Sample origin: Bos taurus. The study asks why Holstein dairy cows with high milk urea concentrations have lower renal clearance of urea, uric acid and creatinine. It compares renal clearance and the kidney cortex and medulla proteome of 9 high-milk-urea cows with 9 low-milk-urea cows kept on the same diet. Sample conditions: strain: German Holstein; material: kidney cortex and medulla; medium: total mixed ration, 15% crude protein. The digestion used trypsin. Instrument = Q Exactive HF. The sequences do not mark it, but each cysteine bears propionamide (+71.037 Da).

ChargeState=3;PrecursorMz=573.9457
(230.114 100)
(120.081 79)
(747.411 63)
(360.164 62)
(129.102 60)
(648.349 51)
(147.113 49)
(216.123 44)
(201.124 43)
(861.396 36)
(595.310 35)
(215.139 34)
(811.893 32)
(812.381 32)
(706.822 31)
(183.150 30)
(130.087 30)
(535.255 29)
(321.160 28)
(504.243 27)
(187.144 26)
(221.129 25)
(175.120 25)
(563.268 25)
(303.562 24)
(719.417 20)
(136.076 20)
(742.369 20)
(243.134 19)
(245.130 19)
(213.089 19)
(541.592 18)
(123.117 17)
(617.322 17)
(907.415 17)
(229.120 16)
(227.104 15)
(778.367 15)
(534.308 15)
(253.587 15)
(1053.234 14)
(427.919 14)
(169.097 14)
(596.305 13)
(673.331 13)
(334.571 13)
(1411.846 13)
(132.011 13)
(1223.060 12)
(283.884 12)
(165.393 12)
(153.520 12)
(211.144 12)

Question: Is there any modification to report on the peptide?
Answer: None to report.

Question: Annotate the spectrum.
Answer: 147.113 = y(1), 321.160 = y(2), 535.255 = y(4), 778.367 = y(6), 907.415 = y(7), 563.268 = y(9)++, 706.822 = y(12)++, 811.893 = y(14)++, 541.592 = y(14)+++, 595.310 = b(6), 742.369 = b(7), 129.102 = y(1)-H2O, 130.087 = y(1)-NH3, 120.081 = imm(F)

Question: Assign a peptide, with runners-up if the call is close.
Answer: PPLTADFAEDKDVCK
Match probability: 0.99
Not ruled out: none in contention